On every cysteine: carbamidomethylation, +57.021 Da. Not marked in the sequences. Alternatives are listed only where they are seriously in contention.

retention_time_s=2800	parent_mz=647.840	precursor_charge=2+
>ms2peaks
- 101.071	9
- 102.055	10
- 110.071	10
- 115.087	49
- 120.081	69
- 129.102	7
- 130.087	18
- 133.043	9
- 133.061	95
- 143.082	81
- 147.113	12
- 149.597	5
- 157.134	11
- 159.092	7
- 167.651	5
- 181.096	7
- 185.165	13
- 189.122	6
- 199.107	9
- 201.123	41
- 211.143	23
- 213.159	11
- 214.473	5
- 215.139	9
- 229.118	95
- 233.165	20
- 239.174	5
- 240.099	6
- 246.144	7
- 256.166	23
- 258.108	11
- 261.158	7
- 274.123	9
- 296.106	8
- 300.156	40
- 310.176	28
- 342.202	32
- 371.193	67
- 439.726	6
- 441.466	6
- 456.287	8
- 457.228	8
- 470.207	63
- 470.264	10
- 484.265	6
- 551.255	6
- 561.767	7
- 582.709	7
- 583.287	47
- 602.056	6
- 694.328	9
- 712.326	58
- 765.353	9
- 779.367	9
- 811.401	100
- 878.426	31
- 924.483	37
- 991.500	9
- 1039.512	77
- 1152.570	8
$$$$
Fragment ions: 147.113 is y1+ +K, 310.176 is y2+ +Y, 470.207 is y3+ +C, 583.287 is y4+ +L, 712.326 is y5+ +E, 811.401 is y6+ +V, 924.483 is y7+ +I, 1039.512 is y8+ +D, 143.082 is b2+ +AA, 256.166 is b3+ +I, 371.193 is b4+ +D, 129.102 is y1-H2O+, 130.087 is y1-NH3+, 694.328 is y5-H2O+, 115.087 is a2+, 185.165 is internal IV-CO, 201.123 is internal ID-CO, 213.159 is internal IV, 229.118 is internal ID, 274.123 is internal LC, 300.156 is internal AID, 342.202 is internal IDI, 457.228 is internal DIVE, 102.055 is immonium E, 133.043 is immonium C(cam)
Possible sequences:
* AAIDIVELCYK 0.99
PTMs: only the fixed ones; Monoisotopic mass: 1293.6639 Da; Explained intensity: 67%; Cleavages seen: 9 of 10

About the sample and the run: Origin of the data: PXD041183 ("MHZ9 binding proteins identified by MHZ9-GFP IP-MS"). The sample was prepared from Oryza sativa. Sample conditions: material: etiolated seedlings; treatment: ethylene; dose: 10 μL/L; time: 8 h ethylene, 2-day-old seedlings; extract: GFP-Trap immunoprecipitation. Protease used: trypsin. Instrument of acquisition: Q Exactive.